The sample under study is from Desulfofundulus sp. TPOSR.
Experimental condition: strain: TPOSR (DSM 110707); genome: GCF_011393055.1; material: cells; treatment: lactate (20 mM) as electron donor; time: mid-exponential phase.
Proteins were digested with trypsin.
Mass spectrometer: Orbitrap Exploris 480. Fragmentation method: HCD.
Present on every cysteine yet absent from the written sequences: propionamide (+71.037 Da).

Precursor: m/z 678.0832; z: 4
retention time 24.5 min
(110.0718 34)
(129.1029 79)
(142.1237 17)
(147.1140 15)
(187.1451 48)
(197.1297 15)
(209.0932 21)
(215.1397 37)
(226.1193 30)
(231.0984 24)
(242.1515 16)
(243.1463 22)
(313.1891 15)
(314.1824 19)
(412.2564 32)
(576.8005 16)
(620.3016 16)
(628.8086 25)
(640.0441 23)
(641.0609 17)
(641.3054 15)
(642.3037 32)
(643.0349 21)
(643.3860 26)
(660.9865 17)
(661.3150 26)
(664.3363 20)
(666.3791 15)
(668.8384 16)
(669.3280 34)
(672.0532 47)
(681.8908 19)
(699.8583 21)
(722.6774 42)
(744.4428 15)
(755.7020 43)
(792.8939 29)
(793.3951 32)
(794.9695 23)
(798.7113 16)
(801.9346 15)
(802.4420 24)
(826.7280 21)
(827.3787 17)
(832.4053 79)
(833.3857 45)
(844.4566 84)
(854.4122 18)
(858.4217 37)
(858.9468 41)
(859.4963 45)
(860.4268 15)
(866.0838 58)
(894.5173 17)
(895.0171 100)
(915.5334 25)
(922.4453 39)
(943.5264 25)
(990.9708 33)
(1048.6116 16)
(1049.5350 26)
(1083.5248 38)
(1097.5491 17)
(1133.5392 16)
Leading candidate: ITTEVGQHQMWAAHYYTYTRPR - 99%
Modifications: none
Molecular formula: C122H177N35O34S
Matched intensity: 38%
Measured neutral mass: 2708.304 Da
Order not fixed by the main ion series: G6-Q7, H14-R22
Fragment matches: {"immonium H": 110.0718, "a2": 187.1451, "b2-18": 197.1297, "b2": 215.1397, "y9-17(2+)": 620.3016, "y9(2+)": 628.8086, "y15(3+)": 660.9865, "y15(3+) isotope": 661.3150, "y10(2+)": 664.3363, "y11(2+)": 699.8583, "y17(3+)": 722.6774, "y18(3+)": 755.7020, "y12(2+)": 792.8939, "y12(2+) isotope": 793.3951, "y19(3+)": 798.7113, "y20(3+)": 832.4053, "y13(2+)": 858.4217, "y21(3+)": 866.0838, "y14(2+)": 922.4453, "y15(2+)": 990.9708, "y17(2+)": 1083.5248}